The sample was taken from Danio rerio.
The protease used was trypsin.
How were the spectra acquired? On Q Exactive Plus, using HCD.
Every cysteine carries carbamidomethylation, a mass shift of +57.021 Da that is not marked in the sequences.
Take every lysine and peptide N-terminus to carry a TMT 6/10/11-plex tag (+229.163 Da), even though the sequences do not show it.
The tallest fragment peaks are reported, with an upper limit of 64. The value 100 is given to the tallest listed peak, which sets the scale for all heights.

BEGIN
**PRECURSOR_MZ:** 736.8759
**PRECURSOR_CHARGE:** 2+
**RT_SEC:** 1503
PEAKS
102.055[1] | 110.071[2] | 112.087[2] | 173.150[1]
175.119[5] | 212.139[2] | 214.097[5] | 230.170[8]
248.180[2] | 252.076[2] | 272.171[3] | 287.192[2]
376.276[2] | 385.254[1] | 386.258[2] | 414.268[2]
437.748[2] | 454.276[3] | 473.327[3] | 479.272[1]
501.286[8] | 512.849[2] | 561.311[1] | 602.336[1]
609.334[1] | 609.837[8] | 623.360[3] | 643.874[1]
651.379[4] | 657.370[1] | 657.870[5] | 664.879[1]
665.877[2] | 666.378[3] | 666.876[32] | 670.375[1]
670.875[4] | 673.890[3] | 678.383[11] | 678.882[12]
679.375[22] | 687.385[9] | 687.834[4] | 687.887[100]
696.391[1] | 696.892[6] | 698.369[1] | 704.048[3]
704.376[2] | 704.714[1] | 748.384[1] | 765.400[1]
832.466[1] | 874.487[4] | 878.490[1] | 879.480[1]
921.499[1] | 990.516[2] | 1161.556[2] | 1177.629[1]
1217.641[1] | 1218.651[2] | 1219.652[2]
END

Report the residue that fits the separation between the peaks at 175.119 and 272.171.
Observed 97.052, residue mass 97.053, matched to proline (P).

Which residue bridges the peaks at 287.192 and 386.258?
That is a gap of 99.066, so it matches valine (V) (residue mass 99.068).

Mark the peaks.
175.119 y(1) +R | 272.171 y(2) +P | 385.254 y(3) +L | 287.192 b(1) +G | 386.258 b(2) +V | 501.286 b(3) +D | 602.336 b(4) +T | 765.400 b(5) +Y | 921.499 b(6) +R | 454.276 y(4)-H3PO4 | 874.487 y(7)-H3PO4 | 437.748 y(7)-H3PO4++ | 990.516 b(7)-H3PO4 | 687.887 precursor-H3PO4++ | 112.087 imm R-NH3 | 230.170 whole tag

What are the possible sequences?
* GVDTYRS[Phospho]LPR, probability 99%

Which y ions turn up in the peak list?
y1, y2 and y3.